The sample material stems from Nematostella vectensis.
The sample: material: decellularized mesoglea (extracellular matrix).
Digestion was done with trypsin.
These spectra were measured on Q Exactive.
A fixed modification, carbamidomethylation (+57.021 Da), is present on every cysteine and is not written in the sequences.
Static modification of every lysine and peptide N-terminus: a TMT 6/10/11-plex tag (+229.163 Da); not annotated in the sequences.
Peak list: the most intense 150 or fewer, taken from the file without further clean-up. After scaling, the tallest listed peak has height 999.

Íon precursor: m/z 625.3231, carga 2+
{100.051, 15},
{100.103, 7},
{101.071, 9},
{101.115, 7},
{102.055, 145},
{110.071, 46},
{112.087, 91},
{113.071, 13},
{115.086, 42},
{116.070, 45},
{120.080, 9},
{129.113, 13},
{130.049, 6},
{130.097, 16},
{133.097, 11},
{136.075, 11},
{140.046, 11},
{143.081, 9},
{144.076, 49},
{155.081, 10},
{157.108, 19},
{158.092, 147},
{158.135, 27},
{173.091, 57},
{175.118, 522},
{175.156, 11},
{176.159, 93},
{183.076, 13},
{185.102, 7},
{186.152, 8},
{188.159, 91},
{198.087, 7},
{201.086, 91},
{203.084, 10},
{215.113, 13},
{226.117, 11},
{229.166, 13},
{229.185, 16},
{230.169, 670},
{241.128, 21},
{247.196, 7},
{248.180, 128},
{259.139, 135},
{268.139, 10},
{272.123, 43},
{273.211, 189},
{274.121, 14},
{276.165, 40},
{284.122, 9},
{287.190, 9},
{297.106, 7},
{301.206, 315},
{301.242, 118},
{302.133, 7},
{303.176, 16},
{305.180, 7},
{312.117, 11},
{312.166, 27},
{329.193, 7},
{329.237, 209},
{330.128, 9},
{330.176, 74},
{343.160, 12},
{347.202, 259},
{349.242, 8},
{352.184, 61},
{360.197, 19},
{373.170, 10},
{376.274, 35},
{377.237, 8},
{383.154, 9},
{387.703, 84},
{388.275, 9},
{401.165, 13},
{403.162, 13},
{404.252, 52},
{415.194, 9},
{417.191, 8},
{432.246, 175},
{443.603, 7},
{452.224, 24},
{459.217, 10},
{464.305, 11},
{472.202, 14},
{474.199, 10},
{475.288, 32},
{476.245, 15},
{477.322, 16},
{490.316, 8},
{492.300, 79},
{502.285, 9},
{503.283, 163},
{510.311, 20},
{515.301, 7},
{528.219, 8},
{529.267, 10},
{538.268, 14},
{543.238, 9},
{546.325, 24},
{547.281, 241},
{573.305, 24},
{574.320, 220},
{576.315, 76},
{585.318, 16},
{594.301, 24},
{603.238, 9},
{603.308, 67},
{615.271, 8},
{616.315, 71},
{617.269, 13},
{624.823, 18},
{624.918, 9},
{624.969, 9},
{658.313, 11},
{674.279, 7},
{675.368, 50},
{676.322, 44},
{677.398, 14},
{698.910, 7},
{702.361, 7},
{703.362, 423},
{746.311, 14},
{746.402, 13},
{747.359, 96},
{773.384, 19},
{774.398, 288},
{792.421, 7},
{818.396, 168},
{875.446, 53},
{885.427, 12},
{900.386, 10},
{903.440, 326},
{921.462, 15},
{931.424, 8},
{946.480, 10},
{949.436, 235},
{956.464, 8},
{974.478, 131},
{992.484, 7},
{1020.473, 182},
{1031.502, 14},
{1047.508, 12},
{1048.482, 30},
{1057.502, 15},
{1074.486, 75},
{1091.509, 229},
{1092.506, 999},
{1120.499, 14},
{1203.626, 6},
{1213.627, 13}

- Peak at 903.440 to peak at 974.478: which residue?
  Peak-to-peak difference 71.038; matches alanine (A), residue mass 71.037.

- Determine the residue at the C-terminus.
  Arginine, symbol R.

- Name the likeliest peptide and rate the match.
  AMAAEAEATR (0.99)

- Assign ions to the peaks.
  230.169 -> tag ion, 175.118 -> y1+, 703.362 -> b5+, 903.440 -> b7+, 301.206 -> b1+, 774.398 -> b6+, 347.202 -> y3+, 547.281 -> y5+, 949.436 -> y9+, 574.320 -> b4+, 273.211 -> a1+, 432.246 -> b2+, 818.396 -> y8+, 503.283 -> b3+, 158.092 -> y1-NH3+, 102.055 -> imm(E), 259.139 -> y2-NH3+, 974.478 -> b8+, 747.359 -> y7+, 112.087 -> imm(R-NH3), 201.086 -> internal-AE, 330.176 -> y3-NH3+, 616.315 -> parent-H2O++, 173.091 -> internal-AT, 875.446 -> a7+, 404.252 -> a2+, 675.368 -> a5+, 676.322 -> y6+, 272.123 -> internal-AAE, 115.086 -> internal-AA-CO, 276.165 -> y2+, 475.288 -> a3+, 546.325 -> a4+, 157.108 -> y1-H2O+, 476.245 -> y4+, 274.121 -> internal-MAA, 403.162 -> internal-MAAE, 401.165 -> internal-AEAE, 129.113 -> imm(R), 183.076 -> internal-AE-H2O, 746.402 -> a6+, 343.160 -> internal-AAEA, 885.427 -> b7-H2O+, 658.313 -> y6-H2O+, 312.117 -> internal-EAE-H2O, 459.217 -> y4-NH3+, 946.480 -> a8+, 529.267 -> y5-H2O+, 155.081 -> internal-AT-H2O, 373.170 -> internal-AEAT, 203.084 -> internal-MA, 284.122 -> internal-EAT-H2O, 143.081 -> internal-AA, 330.128 -> internal-EAE, 931.424 -> y9-H2O+, 956.464 -> b8-H2O+, 329.193 -> y3-H2O+, 302.133 -> internal-EAT

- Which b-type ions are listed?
  b1, b2, b3, b4, b5, b6, b7 and b8.

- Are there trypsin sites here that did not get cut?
  No.